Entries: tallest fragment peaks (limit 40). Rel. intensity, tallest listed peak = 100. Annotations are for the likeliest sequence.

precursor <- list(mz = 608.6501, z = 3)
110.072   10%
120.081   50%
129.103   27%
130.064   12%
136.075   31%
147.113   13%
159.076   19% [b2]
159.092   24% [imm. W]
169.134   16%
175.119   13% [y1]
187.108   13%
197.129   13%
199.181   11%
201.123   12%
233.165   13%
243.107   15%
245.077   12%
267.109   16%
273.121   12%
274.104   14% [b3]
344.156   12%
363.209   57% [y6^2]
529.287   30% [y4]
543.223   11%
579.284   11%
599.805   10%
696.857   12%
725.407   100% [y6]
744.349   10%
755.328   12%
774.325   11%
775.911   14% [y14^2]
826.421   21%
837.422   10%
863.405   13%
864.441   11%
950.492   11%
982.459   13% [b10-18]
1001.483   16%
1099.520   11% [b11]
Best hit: TGDPN[Deamidated]KGELSVPVAWPR
Assignment confidence: tentative
Measured neutral mass: 1822.928 Da

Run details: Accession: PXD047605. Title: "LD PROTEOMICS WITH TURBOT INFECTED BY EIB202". The sample was prepared from Scophthalmus maximus. Turbot were injected intraperitoneally with PBS, live Edwardsiella piscicida EIB202, or inactivated EIB202 to test how immune stimulation changes the liver lipid droplet proteome. Liver lipid droplets were isolated 48 hours after injection and analysed by label-free quantitative proteomics. Conditions of this sample: material: liver lipid droplets; time: 48 hours post-injection; treatment: PBS injection (control). Proteins were subjected to digestion with trypsin. How were the spectra acquired? On Q Exactive HF, using HCD.